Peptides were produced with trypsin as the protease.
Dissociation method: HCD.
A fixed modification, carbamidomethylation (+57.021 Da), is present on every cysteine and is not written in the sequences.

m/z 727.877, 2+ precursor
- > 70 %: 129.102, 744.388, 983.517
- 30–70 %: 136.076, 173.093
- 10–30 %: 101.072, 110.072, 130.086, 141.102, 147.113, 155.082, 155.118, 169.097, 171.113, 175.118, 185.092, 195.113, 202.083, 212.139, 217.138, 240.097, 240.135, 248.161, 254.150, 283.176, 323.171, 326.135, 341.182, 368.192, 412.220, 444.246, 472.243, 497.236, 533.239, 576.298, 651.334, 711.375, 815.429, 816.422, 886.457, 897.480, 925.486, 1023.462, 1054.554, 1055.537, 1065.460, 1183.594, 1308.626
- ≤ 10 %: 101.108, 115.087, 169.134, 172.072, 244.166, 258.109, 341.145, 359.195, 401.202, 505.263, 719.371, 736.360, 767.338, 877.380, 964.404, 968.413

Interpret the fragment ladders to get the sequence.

The 2+ precursor at m/z 727.877 corresponds to a neutral mass of 1453.739 Da.

Starting from water plus a proton (19.018), the y series reads from the C-terminus:
y1 147.113: +128.095 = K
y2 248.161: +101.048 = T
y4 505.263: +257.102 = a gap (could be A + W, or C(+57.02) + P, or E + Q, in either order)
y5 576.298: +71.035 = A
y7 744.388: +168.090 = a gap (could be A + P, in either order)
y8 815.429: +71.041 = A
y9 886.457: +71.028 = A
y10 983.517: +97.060 = P
y11 1054.554: +71.037 = A
y12 1183.594: +129.040 = E
Gap from the last y ion to MH+: 271.15 = a gap that this step does not resolve

b series read N-terminus first; origin at a proton (1.007):
b(n) 171.113: +170.106 = a gap (could be A + V, or G + L/I, in either order)
b(n) 401.202: +230.089 = a gap (could be E + T, or M + V, in either order)
b(n) 472.243: +71.041 = A
b(n) 711.375: +239.132 = a gap that this step does not resolve

Given the precursor mass, the b ion at 171.113 and the y ion at 1183.594 break bonds that are 101.05 apart: T

So far the sequence reads (170.106 Da)TEAPAA(168.090 Da)A(257.102 Da)TK, with masses in place of the unread parts.

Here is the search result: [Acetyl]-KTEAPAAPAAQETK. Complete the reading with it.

Gap 170.106 -> [Acetyl]-K (170.106)
Gap 168.090 -> PA (168.090)
Gap 257.102 -> QE (257.101)
Calculated mass 1453.741 Da; observed 1453.739 Da.

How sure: 99%
Peak identities: y1 +K 147.11; y2 +T 248.16; y4 +QE 505.26; y5 +A 576.30; y7 +PA 744.39; y8 +A 815.43; y9 +A 886.46; y10 +P 983.52; y11 +A 1054.55; y12 +E 1183.59; b1 +[Acetyl]-K 171.11; b3 +TE 401.20; b4 +A 472.24; b7 +PAA 711.38; b13 1308.63; y1-H2O 129.10; y1-NH3 130.09; y3-H2O 359.20; b2-H2O 254.15; a2 244.17; a4 444.25; prec-NH3++ 719.37; internal APA 240.14; internal PAAQ 368.19; internal PAAQE 497.24; imm Q 101.07; imm K 101.11